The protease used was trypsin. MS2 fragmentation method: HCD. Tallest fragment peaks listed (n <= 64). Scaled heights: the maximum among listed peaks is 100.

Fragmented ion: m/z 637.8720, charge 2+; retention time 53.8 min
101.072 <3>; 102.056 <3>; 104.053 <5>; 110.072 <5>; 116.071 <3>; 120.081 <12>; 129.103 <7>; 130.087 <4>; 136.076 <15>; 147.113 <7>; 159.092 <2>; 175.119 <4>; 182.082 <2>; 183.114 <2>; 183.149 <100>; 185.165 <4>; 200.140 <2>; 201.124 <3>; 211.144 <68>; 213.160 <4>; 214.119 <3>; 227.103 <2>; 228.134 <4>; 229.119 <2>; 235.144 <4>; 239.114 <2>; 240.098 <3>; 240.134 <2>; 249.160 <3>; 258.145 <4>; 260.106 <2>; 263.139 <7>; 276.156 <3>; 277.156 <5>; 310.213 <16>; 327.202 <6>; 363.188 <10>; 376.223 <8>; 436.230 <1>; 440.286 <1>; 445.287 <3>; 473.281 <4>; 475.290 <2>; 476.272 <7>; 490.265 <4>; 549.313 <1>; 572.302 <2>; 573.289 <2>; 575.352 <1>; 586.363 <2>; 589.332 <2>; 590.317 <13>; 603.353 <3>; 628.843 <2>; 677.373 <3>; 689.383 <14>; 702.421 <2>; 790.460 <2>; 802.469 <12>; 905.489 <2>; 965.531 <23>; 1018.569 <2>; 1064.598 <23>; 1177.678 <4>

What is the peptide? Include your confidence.
PIVYLVNLSEK (0.99)

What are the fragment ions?
y1 = 147.113; y2 = 276.156; y3 = 363.188; y4 = 476.272; y5 = 590.317; y6 = 689.383; y7 = 802.469; y8 = 965.531; y9 = 1064.598; y10 = 1177.678; b2 = 211.144; b3 = 310.213; b4 = 473.281; b5 = 586.363; y1-H2O = 129.103; y1-NH3 = 130.087; y2-H2O = 258.145; y5-H2O = 572.302; y5-NH3 = 573.289; a2 = 183.149; int(LS-H2O) = 183.114; int(IV-CO) = 185.165; int(NL-CO) = 200.140; int(LS) = 201.124; int(IV) = 213.160; int(VN) = 214.119; int(NL) = 228.134; int(VY-CO) = 235.144; int(YL-CO) = 249.160; int(VY) = 263.139; int(YL) = 277.156; int(LVN) = 327.202; int(IVY) = 376.223; int(LVNL) = 440.286; int(VYLV) = 475.290; int(YLVN) = 490.265; Imm-E = 102.056; Imm-Y = 136.076